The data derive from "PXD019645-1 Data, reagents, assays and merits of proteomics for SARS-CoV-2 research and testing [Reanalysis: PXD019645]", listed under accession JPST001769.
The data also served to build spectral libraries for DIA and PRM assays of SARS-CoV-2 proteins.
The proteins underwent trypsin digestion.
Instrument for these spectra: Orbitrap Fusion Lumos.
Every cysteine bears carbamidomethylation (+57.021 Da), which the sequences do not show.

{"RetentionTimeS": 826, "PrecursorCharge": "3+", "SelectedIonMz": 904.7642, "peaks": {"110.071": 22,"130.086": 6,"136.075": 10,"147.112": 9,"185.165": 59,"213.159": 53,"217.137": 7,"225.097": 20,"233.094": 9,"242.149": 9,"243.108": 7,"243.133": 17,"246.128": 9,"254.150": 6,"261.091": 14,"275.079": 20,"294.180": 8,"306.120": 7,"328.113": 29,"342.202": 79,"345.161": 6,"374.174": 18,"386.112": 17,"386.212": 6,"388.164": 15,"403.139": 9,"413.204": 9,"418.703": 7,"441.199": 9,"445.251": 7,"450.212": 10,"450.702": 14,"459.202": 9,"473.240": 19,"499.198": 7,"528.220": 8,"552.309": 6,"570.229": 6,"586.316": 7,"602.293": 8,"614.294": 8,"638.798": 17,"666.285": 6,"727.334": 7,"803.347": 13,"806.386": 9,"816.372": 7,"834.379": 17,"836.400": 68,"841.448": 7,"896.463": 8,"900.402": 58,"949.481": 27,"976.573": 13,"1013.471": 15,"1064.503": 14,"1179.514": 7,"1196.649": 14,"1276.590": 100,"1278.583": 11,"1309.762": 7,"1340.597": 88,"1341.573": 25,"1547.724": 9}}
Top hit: VIEMIQNCLASLPDDLPHSEAGM[Oxidation]R - 99%
Elemental formula: C113H186N32O39S3
Calculated mass: 2711.2717 Da
Precursor mass error: -0.3 ppm
Matched intensity: 68%
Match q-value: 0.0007
Precursor neutral mass: 2711.271 Da
Stretches of unproven order: V1-I2, Q6-L9, A10-S11, P13-D15, S19-E20, A21-R24
Fragment ions: imm H at 110.071 | a_2 at 185.165 | b_2 at 213.159 | int. PDD at 328.113 | b_3 at 342.202 | int. CLA at 345.161 | int. IEM at 374.174 | y_4-CH4SO at 386.212 | int. NCL at 388.164 | int. QNC at 403.139 | int. SLPD at 413.204 | y_8-CH4SO^2 at 418.703 | int. LPDD at 441.199 | y_4 at 450.212 | y_8^2 at 450.702 | int. NCLA at 459.202 | b_4 at 473.240 | b_5 at 586.316 | y_6 at 666.285 | y_13^2 at 727.334 | y_7 at 803.347 | y_15^2 at 806.386 | y_8-CH4SO at 836.400 | y_8 at 900.402 | y_9-CH4SO at 949.481 | y_9 at 1013.471 | y_10-CH4SO at 1064.503 | y_12-CH4SO at 1276.590 | y_12 at 1340.597